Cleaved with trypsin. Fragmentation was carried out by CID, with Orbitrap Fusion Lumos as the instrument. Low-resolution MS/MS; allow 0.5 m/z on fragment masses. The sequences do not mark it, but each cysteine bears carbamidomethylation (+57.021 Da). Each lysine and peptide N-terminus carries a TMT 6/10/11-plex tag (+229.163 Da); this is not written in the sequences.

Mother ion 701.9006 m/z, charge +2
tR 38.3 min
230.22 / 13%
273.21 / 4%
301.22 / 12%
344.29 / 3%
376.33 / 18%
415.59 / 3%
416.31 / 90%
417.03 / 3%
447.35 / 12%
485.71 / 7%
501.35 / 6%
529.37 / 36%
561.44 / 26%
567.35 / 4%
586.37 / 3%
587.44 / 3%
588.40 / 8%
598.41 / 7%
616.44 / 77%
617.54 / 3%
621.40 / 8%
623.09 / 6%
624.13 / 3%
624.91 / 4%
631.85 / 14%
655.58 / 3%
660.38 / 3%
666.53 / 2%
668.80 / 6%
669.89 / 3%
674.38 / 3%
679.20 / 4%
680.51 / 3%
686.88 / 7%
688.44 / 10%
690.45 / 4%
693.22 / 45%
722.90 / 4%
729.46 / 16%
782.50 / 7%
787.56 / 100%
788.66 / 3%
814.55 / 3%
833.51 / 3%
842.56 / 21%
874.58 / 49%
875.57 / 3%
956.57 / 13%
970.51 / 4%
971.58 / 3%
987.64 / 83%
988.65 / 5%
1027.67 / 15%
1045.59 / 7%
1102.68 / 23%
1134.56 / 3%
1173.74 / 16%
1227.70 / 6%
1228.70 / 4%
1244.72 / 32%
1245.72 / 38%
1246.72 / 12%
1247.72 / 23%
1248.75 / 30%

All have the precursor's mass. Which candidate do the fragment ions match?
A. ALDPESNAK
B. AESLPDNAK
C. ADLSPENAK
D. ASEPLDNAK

Best fit: C

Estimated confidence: 99%
Annotation:
273.21  a1+
301.22  b1+
376.33  y1+
416.31  b2+
447.35  y2+
501.35  a3+
529.37  b3+
561.44  y3+
588.40  a4+
598.41  b4-H2O+
616.44  b4+
617.54  b4+ 13C
690.45  y4+
693.22  parent-H2O++
787.56  y5+
788.66  y5+ 13C
814.55  a6+
842.56  b6+
874.58  y6+
875.57  y6+ 13C
956.57  b7+
987.64  y7+
988.65  y7+ 13C
1027.67  b8+
1102.68  y8+